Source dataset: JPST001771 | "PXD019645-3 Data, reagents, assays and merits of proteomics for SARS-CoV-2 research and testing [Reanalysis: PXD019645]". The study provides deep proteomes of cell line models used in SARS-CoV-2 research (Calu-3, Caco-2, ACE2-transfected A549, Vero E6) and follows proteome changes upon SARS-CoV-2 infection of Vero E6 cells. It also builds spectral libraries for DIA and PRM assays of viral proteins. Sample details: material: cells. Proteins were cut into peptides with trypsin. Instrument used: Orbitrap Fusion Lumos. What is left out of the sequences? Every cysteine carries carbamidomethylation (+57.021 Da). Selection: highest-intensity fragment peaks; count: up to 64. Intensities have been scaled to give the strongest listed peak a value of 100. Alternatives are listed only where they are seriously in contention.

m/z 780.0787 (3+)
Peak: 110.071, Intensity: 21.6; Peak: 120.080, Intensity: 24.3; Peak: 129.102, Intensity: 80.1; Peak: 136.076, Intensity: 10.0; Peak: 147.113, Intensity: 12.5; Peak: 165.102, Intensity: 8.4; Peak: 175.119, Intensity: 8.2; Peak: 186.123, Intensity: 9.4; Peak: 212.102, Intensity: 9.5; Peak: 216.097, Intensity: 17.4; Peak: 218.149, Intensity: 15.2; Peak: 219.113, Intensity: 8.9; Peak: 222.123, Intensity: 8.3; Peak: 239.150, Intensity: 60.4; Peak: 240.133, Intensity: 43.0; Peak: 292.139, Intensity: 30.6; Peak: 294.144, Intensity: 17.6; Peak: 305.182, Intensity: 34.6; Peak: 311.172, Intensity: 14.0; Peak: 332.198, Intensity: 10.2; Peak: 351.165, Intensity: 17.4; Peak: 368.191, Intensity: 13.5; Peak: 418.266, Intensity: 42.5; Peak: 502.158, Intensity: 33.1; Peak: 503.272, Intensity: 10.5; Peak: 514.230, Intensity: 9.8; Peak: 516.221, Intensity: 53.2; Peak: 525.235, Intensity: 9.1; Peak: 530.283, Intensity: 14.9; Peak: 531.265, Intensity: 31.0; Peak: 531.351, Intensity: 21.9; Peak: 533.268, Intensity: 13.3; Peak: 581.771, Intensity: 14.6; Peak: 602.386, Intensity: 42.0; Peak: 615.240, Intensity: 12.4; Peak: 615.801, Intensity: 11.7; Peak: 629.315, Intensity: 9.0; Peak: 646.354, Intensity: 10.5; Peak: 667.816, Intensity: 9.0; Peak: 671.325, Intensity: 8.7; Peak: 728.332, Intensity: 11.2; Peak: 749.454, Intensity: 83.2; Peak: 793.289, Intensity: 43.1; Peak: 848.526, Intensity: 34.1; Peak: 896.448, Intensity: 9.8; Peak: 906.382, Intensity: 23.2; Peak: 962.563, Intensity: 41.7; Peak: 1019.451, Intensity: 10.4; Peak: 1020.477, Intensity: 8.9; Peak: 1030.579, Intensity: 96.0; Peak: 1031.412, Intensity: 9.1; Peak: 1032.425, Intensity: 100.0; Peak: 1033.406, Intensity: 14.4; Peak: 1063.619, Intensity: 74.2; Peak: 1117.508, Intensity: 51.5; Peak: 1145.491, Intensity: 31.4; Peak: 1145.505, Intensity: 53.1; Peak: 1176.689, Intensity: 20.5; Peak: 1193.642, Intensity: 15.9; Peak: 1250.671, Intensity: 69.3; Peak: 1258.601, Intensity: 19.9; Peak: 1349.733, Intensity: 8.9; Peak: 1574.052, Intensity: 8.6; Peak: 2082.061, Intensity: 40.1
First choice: QKPGHPECDILTNVFAILSAK
Conf.: almost certain, 99%
Mods: only the fixed ones
Elemental formula: C104H168N28O31S
Calculated monoisotopic mass: 2337.2151 Da
Error: -0.4 ppm
Share of listed intensity explained: 66%
Backbone bonds with an ion: 13 of 20
Stretches of unproven order: Q1-K2, P3-D9
Peak assignments: immonium H at 110.071, b2-H2O²⁺ at 120.080, y1-H2O at 129.102, y1 at 147.113, internal TN at 216.097, y2 at 218.149, internal FA at 219.113, b2-H2O at 239.150, b2-NH3 at 240.133, internal PGH at 292.139, y3 at 305.182, internal FAI at 332.198, y4 at 418.266, internal PECD at 502.158, b9-H2O²⁺ at 516.221, b9²⁺ at 525.235, b5-H2O at 530.283, b5-NH3 at 531.265, y5 at 531.351, b10²⁺ at 581.771, y6 at 602.386, internal PECDI at 615.240, b11-H2O²⁺ at 629.315, internal PECDIL at 728.332, y7 at 749.454, y8 at 848.526, y9 at 962.563, b9-NH3 at 1032.425, y10 at 1063.619, b10-NH3 at 1145.505, y11 at 1176.689, b11-NH3 at 1258.601, y19 at 2082.061